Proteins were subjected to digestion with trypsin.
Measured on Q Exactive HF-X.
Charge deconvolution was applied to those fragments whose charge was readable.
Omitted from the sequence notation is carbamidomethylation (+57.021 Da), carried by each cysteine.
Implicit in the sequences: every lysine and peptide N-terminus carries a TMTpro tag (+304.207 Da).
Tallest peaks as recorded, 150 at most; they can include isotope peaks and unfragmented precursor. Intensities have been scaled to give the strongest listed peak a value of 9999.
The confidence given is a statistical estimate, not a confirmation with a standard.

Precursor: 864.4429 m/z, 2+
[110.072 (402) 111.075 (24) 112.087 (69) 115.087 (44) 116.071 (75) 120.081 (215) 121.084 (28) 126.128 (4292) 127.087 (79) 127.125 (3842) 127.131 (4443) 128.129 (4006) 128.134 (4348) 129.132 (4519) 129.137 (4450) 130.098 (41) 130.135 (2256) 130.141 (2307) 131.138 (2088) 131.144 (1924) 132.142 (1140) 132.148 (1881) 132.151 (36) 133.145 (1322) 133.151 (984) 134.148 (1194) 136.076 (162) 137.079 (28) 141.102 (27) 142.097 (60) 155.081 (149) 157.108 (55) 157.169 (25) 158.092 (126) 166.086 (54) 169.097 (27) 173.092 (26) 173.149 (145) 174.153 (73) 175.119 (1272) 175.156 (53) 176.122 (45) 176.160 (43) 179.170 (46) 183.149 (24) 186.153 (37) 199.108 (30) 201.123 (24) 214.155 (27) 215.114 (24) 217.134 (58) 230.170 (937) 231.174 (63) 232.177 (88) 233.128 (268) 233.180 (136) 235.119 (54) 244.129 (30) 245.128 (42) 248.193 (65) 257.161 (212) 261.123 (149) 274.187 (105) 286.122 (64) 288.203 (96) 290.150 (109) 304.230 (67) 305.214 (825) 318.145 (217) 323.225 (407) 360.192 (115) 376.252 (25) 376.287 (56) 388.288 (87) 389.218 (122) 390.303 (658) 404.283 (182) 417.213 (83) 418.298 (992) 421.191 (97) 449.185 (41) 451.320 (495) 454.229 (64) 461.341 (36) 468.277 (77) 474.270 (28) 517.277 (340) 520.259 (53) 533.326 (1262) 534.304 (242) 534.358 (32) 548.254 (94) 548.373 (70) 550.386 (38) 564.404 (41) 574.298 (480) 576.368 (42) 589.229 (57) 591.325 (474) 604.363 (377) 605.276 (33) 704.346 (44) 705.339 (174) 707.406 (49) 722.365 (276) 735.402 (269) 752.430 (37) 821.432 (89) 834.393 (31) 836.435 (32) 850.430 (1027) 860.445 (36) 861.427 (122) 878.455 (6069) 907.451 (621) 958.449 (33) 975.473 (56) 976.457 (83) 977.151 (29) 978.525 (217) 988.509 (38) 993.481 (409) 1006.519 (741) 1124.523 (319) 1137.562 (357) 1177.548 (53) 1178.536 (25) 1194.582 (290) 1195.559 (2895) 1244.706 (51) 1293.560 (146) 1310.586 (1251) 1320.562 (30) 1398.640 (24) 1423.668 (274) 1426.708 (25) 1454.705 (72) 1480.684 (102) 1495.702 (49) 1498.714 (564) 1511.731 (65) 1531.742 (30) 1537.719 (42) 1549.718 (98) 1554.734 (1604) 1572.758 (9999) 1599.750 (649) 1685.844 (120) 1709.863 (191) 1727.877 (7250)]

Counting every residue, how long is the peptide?
The peptide is 13 residues long.

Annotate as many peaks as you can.
imm R-NH3	112.087
reporter	126.128
int(GP-CO)	127.087
reporter	127.125
reporter	127.131
reporter	128.129
reporter	128.134
reporter	129.132
reporter	129.137
reporter	130.135
reporter	130.141
reporter	131.138
reporter	131.144
reporter	132.142
reporter	132.148
reporter	132.151
reporter	133.145
reporter	133.151
reporter	134.148
imm Y	136.076
imm Y 13C	137.079
int(GP)	155.081
y1-H2O	157.108
y1-NH3	158.092
y1	175.119
y1 13C	176.122
int(PY-CO)	233.128
y2-NH3	257.161
int(PY)	261.123
y2	274.187
int(MGP)	286.122
whole tag	305.214
int(GPY)	318.145
int(PYV)	360.192
a1	390.303
int(GPYV)	417.213
b1	418.298
int(MGPY)	449.185
y4-NH3	517.277
b2	533.326
y4	534.304
y5-NH3	574.298
a3	576.368
y5	591.325
b3	604.363
y6-NH3	705.339
a4	707.406
y6	722.365
b4	735.402
y7	821.432
b5	850.430
y8-NH3	861.427
y8	878.455
b6	907.451
y9-NH3	976.457
a7	978.525
b7-H2O	988.509
y9	993.481
b7	1006.519
y10	1124.523
b8	1137.562
b9-NH3	1177.548
y11-NH3	1178.536
b9	1194.582
y11	1195.559
y12-NH3	1293.560
y12	1310.586
a11	1426.708
b11	1454.705
precursor	1727.877

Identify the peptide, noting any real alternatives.
IDAMN[+0.9840]GVMGPYVR [very high]

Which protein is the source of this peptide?
Phosphoglucomutase-like protein 5 (PGM5, A0A9F2WHC1), residues 227 to 239.

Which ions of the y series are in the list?
y1, y2, y4, y5, y6, y7, y8, y9, y10, y11 and y12.

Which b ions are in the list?
b1, b2, b3, b4, b5, b6, b7, b8, b9 and b11.